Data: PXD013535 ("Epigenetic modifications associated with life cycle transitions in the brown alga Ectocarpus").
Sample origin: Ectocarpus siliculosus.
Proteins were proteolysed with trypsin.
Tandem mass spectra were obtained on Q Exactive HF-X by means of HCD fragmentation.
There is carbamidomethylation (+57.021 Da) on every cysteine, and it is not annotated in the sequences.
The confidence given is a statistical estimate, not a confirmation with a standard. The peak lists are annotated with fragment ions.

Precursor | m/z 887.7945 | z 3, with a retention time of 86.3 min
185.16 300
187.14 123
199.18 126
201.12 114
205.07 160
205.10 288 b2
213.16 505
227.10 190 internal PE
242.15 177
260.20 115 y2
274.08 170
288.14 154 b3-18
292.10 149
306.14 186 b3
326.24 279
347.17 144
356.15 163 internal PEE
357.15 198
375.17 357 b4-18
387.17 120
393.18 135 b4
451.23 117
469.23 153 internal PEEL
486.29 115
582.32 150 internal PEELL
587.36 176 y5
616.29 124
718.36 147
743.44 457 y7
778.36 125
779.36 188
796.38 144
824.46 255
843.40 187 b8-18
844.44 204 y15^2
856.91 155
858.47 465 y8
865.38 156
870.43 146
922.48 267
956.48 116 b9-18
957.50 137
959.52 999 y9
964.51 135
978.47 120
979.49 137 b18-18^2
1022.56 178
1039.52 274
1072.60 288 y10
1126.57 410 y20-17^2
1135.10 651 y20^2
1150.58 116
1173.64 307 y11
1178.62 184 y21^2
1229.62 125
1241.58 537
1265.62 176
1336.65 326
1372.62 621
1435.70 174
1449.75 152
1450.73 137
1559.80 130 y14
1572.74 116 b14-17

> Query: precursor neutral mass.
The calculation (m/z − 1.00728) × 3 returns 2660.362 Da.

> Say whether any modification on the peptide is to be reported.
Yes. The peptide carries the following: deamidation on N17.

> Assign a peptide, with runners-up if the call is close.
FGTSPEELLKEEQTLTN[+0.9840]GVQQAIK, high, 99%

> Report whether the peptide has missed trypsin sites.
Missed after K10; count 1.

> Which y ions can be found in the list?
y2, y5, y7, y8, y9, y10, y11, y14, y15, y20 and y21.

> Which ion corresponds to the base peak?
m/z 959.52: y9, the last 9 residues (TNGVQQAIK), charge 1+.

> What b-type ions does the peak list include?
b2, b3 and b4.